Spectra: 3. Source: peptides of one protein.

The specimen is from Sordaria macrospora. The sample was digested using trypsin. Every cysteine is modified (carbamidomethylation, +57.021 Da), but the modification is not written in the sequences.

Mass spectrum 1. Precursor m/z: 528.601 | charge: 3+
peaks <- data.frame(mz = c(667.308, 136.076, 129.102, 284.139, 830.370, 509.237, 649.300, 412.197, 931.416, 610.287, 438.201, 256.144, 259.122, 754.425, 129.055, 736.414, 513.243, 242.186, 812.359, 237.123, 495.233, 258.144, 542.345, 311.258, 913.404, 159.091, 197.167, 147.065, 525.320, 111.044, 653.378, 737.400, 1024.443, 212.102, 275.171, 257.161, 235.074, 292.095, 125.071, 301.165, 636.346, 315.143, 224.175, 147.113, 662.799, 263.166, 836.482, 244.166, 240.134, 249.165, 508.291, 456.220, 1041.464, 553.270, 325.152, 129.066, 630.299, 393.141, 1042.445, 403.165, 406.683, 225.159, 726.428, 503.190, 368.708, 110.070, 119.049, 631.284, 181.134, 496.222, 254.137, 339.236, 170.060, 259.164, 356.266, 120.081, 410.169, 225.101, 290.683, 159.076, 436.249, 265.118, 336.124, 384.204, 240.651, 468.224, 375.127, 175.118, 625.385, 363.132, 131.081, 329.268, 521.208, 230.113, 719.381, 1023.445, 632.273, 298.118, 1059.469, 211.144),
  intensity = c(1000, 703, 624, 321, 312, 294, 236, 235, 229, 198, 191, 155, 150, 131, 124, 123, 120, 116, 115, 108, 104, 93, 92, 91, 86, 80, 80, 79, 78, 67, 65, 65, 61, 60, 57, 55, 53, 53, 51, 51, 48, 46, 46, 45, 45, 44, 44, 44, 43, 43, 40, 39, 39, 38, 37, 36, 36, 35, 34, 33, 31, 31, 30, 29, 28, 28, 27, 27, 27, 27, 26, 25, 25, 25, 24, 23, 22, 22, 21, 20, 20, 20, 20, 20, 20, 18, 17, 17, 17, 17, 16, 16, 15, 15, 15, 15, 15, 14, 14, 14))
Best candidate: KLPWQTYGTAM(diox)QK
Estimated probability: 90%
Alternatives: -
Peaks accounted for: y1-H2O 129.102; internal GT-CO 131.081; Imm-Y 136.076; y1 147.113; internal GT 159.076; Imm-W 159.091; internal LP 211.144; internal QT-H2O 212.102; b2-H2O 224.175; b2-NH3 225.159; internal QT 230.113; internal AM(diox) 235.074; internal TY-CO 237.123; b2 242.186; internal PW-CO 256.144; y2-H2O 257.161; y2-NH3 258.144; b4^2 263.166; internal TY 265.118; y2 275.171; internal PW 284.139; internal M(diox)Q 292.095; internal WQ 315.143; y6-H2O^2 325.152; internal TAM(diox) 336.124; b3 339.236; internal AM(diox)Q 363.132; b6-H2O^2 368.708; internal GTAM(diox) 393.141; y7-H2O^2 406.683; internal PWQ 412.197; y3 438.201; b4-NH3 508.291; y4 509.237; internal PWQT 513.243; b4 525.320; y5 610.287; a5 625.385; b5-NH3 636.346; y6-H2O 649.300; b5 653.378; y11-H2O^2 662.799; y6 667.308; a6 726.428; b6-H2O 736.414; b6-NH3 737.400; b6 754.425; y7-H2O 812.359; y7 830.370; y8-H2O 913.404; y8 931.416; y9-H2O 1041.464; y9-NH3 1042.445; y9 1059.469

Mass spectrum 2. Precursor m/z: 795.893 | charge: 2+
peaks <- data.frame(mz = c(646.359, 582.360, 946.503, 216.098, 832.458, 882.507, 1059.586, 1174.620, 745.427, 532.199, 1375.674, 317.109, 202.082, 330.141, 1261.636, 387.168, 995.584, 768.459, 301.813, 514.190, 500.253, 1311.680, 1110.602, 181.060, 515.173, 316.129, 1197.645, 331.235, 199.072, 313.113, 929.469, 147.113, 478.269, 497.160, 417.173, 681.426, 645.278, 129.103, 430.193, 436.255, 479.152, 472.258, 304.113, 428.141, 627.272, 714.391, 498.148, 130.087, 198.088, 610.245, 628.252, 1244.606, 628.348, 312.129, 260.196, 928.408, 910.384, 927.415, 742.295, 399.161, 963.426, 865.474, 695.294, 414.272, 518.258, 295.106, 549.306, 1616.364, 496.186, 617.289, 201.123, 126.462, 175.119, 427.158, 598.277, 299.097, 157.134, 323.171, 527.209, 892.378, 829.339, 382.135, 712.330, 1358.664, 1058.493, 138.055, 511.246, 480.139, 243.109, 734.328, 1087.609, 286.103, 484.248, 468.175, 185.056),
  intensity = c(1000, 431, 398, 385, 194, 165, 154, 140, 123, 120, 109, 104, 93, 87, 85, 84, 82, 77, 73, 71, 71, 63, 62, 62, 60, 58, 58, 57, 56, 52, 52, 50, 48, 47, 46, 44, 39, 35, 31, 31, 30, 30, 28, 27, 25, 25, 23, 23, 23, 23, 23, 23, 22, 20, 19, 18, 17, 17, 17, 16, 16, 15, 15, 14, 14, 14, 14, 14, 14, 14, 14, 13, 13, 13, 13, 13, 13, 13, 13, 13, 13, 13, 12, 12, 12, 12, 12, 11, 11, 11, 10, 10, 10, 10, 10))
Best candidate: SQNSDINSVPAM(ox)ALK
Estimated probability: 99%
Alternatives: -
Peaks accounted for: y1-H2O 129.103; y1-NH3 130.087; y1 147.113; b2-H2O 198.088; b2-NH3 199.072; internal NS 202.082; b2 216.098; internal QN 243.109; y2 260.196; internal NSD-H2O 299.097; b3-H2O 312.129; b3-NH3 313.113; internal NSD 317.109; b3 330.141; y3 331.235; internal PAM(ox)A 387.168; b4-H2O 399.161; y4-CH4SO 414.272; b4 417.173; internal NSDI 430.193; y4 478.269; internal PAM(ox)AL 500.253; b5-H2O 514.190; b5-NH3 515.173; b5 532.199; y5 549.306; y6-CH4SO 582.360; a6 617.289; b6-H2O 627.272; b6-NH3 628.252; b6 645.278; y6 646.359; y7-CH4SO 681.426; b7-NH3 742.295; y7 745.427; y8-CH4SO 768.459; b8-NH3 829.339; y8 832.458; y9-CH4SO 882.507; b9-H2O 927.415; b9-NH3 928.408; y9-NH3 929.469; y9 946.503; y10-CH4SO 995.584; y10 1059.586; y11 1174.620; y12-CH4SO 1197.645; y12 1261.636; y13-NH3 1358.664

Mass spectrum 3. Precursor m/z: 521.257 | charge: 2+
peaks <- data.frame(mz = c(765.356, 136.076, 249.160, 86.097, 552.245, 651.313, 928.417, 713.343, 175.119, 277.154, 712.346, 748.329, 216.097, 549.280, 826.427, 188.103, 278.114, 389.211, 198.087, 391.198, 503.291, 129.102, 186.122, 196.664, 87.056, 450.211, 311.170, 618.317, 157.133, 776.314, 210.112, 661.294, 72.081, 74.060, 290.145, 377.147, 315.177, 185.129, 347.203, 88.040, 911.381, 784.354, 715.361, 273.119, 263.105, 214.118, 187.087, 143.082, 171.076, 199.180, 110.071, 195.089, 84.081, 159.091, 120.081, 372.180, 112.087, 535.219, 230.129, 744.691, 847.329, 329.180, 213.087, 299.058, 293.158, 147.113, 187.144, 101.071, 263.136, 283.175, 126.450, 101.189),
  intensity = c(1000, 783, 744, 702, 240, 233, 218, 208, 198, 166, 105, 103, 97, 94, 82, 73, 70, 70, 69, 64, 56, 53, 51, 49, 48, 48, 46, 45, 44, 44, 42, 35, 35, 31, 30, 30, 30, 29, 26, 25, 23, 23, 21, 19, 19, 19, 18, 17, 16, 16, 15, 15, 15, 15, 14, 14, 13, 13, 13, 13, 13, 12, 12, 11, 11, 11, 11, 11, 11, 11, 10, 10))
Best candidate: LYNVM(diox)VDR
Estimated probability: 90%
Alternatives: -
Peaks accounted for: Imm-V 72.081; Imm-L/I 86.097; Imm-N 87.056; Imm-D 88.040; Imm-R-NH3 112.087; Imm-Y 136.076; y1 175.119; internal NV-CO 186.122; internal NV 214.118; a2 249.160; internal VM(diox) 263.105; y2-NH3 273.119; b2 277.154; internal YN 278.114; y2 290.145; internal NVM(diox) 377.147; y3 389.211; b3 391.198; y4-NH3 535.219; y4 552.245; y5 651.313; y6-NH3 748.329; y6 765.356; y7 928.417

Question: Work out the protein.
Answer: TATA-binding protein interacting (TIP20) domain-containing protein (SMACR_07972, A0A8S8ZMD9).

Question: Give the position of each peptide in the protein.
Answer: KLPWQTYGTAMQK (87-99), SQNSDINSVPAMALK (105-119), LYNVMVDR (677-684).

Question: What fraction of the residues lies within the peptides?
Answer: They account for 36 of the protein's 1348 residues (3%).